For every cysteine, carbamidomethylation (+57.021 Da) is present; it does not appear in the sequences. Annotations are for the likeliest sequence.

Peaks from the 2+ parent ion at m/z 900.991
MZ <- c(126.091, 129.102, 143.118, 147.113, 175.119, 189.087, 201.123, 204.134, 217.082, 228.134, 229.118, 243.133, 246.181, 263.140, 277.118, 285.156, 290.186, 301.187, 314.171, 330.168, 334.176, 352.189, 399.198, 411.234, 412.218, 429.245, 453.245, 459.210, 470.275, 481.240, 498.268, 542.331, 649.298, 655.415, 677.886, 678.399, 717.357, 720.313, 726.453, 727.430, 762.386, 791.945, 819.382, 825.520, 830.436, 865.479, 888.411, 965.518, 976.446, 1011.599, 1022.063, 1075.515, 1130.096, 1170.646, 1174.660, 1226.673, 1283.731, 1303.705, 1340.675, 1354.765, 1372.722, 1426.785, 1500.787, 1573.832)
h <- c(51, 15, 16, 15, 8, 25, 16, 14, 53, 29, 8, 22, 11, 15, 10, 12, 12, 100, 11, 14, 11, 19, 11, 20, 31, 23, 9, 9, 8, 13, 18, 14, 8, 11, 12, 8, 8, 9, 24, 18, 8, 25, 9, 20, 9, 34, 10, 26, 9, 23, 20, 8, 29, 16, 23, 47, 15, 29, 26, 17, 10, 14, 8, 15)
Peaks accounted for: 147.113 y1; 204.134 y2; 301.187 y3; 429.245 y4; 542.331 y5; 655.415 y6; 726.453 y7; 825.520 y8; 1011.599 y9; 1174.660 y10; 1303.705 y11; 1573.832 y14; 228.134 b2; 285.156 b3; 399.198 b4; 498.268 b5; 976.446 b8; 1075.515 b9; 1372.722 b12; 1500.787 b13; 129.102 y1-H2O; 411.234 y4-H2O; 412.218 y4-NH3; 481.240 b5-NH3; 470.275 a5; 126.091 Imm-K(ac)-NH3; 143.118 Imm-K(ac)
Ranking:
#1 GK[Acetyl]GNVEYWVALIQPGK (confidence 0.65)
#2 [Acetyl]-GKGNVEYWVALIQPGK (confidence 0.20)
Localization is not certain.
Neutral mass: 1799.967 Da

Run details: Digested with trypsin. Tandem mass spectra were obtained by HCD.